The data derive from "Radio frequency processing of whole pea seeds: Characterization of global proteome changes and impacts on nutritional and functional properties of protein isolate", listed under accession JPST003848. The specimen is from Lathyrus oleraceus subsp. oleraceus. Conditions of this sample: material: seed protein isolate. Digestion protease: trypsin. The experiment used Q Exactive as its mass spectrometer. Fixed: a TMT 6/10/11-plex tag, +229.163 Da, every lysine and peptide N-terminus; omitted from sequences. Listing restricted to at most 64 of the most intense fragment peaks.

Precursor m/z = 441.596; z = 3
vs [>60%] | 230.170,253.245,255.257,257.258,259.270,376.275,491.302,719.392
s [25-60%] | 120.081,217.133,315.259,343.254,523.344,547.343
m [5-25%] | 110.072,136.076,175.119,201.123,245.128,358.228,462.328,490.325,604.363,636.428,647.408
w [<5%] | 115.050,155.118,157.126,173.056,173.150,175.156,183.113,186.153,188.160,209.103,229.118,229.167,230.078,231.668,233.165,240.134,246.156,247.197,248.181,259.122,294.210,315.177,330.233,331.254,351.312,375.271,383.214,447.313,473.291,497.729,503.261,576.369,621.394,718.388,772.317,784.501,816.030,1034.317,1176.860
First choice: LFGGDIDK
Certainty: 98%
Other possibilities: none
Monoisotopic mass: 1321.7647 Da; Backbone bonds with an ion: 7 of 7; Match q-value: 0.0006; Neutral mass: 1321.766 Da; Residues the ladder does not order: none
Marked peaks: {"115.050": "internal GG", "120.081": "imm. F", "173.056": "internal GD", "201.123": "internal DI-CO", "229.118": "internal DI", "230.078": "internal GGD", "230.170": "cleaved tag", "246.156": "y2^2", "315.259": "a1", "343.254": "b1", "376.275": "y1", "462.328": "a2", "473.291": "y2-H2O", "490.325": "b2", "491.302": "y2", "547.343": "b3", "576.369": "a4", "604.363": "b4", "719.392": "b5"}